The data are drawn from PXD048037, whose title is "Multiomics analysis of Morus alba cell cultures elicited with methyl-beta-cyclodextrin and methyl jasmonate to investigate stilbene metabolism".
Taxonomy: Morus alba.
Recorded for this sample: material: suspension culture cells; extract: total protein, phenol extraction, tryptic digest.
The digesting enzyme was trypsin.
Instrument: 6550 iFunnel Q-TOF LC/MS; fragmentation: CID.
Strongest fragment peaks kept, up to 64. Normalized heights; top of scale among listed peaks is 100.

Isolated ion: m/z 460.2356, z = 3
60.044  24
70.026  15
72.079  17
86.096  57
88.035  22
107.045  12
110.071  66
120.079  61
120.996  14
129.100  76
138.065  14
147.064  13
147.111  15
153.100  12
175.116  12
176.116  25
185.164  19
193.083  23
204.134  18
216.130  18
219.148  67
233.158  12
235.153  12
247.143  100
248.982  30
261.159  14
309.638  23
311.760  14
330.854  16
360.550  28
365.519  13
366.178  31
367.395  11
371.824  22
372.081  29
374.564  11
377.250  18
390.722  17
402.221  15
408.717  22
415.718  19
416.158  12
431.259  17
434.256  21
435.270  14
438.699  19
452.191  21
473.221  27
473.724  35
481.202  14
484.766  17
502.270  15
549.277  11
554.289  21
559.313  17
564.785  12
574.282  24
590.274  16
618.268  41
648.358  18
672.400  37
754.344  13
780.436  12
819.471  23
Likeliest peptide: not identified
Neutral mass: 1377.685 Da